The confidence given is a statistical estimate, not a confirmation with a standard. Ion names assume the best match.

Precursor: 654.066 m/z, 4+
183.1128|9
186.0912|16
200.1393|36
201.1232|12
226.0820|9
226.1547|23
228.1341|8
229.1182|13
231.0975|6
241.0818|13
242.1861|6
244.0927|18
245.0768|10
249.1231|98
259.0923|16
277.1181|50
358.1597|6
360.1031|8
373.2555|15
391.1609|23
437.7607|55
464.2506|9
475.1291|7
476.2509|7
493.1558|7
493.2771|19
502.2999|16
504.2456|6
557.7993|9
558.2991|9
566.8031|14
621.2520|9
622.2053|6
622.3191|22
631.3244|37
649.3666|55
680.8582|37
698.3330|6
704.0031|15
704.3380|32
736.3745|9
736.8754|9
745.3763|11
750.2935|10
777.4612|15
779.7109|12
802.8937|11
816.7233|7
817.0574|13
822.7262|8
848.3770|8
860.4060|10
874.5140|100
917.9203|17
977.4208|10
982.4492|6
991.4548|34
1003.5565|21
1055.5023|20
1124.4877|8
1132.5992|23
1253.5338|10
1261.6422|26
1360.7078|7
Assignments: int(NI-CO) 200.1393, int(EV-CO) 201.1232, int(EN-H2O) 226.0820, int(PK) 226.1547, int(NI) 228.1341, int(EV) 229.1182, int(EE-CO) 231.0975, int(EE-H2O) 241.0818, int(IK) 242.1861, int(EN) 244.0927, int(DE) 245.0768, a2 249.1231, int(EE) 259.0923, b2 277.1181, int(EVE) 358.1597, int(DDE) 360.1031, y3 373.2555, b3 391.1609, y7++ 437.7607, int(DDDE) 475.1291, a4 476.2509, int(FDDD) 493.1558, y8-H2O++ 493.2771, y4 502.2999, b4 504.2456, y9-H2O++ 557.7993, y9-H2O++ isotope 558.2991, y9++ 566.8031, y10-H2O++ 622.3191, y10++ 631.3244, y5 649.3666, y11++ 680.8582, y17+++ 704.0031, y17+++ isotope 704.3380, y12-H2O++ 736.3745, y12-H2O++ isotope 736.8754, y12++ 745.3763, y6 777.4612, y19+++ 779.7109, y13++ 802.8937, y20+++ 822.7262, y14++ 860.4060, y7 874.5140, y15++ 917.9203, y16-H2O++ 982.4492, y16++ 991.4548, y8 1003.5565, y17++ 1055.5023, b9 1124.4877, y9 1132.5992, b10 1253.5338, y10 1261.6422, y11 1360.7078
ID: FENIKFDDDEVEEEPKFEVVR
Assignment confidence: 99%
Mods: none | Monoisotopic mass: 2612.2282 Da | Matched intensity: 91% | Cleavages seen: 18 of 20 | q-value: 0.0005 | Protein match: Ribosome hibernation promoting factor (hpf, A3DJE4) | Stretches of unproven order: V19-R21

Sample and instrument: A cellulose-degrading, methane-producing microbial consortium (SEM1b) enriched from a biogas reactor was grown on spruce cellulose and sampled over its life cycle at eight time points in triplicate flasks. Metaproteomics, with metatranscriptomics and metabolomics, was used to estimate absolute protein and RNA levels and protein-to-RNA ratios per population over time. Recorded for this sample: organism: SEM1b microbial consortium (Ruminiclostridium thermocellum, Coprothermobacter proteolyticus, Methanothermobacter thermautotrophicus and others); material: cells from culture; medium: spruce cellulose medium; time: 13 h. Digestion: trypsin. How were the spectra acquired? On Q Exactive, using HCD.